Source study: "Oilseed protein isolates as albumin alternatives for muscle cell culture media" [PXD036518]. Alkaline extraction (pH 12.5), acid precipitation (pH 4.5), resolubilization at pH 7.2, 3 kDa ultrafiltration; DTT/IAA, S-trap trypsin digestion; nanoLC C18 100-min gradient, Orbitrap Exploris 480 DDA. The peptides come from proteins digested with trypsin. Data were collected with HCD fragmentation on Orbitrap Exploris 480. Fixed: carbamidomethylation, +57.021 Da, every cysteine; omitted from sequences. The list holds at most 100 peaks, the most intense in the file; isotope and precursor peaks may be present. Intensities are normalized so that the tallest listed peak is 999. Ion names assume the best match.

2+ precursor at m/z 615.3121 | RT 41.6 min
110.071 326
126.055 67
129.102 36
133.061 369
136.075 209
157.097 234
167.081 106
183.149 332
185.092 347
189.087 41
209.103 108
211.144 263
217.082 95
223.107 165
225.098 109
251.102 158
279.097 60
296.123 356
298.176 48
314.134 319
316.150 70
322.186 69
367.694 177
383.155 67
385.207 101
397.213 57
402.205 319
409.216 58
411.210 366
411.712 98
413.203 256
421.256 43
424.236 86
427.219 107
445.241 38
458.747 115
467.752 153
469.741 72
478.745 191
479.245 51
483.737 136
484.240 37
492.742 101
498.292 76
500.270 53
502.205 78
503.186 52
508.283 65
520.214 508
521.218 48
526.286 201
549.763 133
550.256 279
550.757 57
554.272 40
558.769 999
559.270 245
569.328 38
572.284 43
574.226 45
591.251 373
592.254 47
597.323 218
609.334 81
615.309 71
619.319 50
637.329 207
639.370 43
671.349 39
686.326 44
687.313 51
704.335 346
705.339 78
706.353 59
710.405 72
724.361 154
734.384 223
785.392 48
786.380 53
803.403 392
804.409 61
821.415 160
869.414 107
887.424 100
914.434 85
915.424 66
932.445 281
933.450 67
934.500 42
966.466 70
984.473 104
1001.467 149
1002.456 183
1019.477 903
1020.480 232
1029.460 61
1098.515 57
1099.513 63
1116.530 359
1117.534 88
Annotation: int. PS-CO 157.097, int. PS-H2O 167.081, a2 183.149, int. PS 185.092, b2 211.144, int. SE 217.082, b3 298.176, y7++ 402.205, b4 427.219, b5-H2O 508.283, b5 526.286, y10-H2O++ 549.763, y10-NH3++ 550.256, y10-NH3++ 13C 550.757, y10++ 558.769, y10++ 13C 559.270, b6 597.323, precursor++ 615.309, y6-H2O 686.326, y6-NH3 687.313, y6 704.335, y6 13C 705.339, y7-H2O 785.392, y7-NH3 786.380, y7 803.403, y7 13C 804.409, y8-H2O 914.434, y8-NH3 915.424, y8 932.445, y8 13C 933.450, y9-H2O 1001.467, y9-NH3 1002.456, y9 1019.477, y9 13C 1020.480, y10-H2O 1098.515, y10-NH3 1099.513, y10 1116.530, y10 13C 1117.534
Top hit: IPSEVAKEIED (confidence 0.90)
Formula: C53H88N12O21 | Matched intensity: 50% | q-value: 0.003 | Peptide ends: one end was not made by the enzyme | Order not shown by the fragments: K7-D11